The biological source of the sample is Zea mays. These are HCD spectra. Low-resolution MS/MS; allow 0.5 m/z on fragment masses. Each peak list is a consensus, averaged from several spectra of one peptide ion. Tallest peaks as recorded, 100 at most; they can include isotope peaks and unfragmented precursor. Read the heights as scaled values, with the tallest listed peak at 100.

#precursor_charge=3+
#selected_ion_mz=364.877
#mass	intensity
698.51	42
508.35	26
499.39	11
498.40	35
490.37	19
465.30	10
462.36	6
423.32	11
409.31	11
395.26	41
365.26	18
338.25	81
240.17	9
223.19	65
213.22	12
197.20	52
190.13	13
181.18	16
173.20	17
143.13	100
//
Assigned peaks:
181.18 y3 2+
197.20 a2
395.26 b4
423.32 b8 2+
498.40 y4
499.39 y4 isotope
698.51 y6
Top candidate: SHAVSIHLTK
Certainty: high, 90%
Alternatives: none
PTMs: none | Backbone bonds with an ion: 4 of 9 | Stretches of unproven order: S1-V4, S5-I6, T9-K10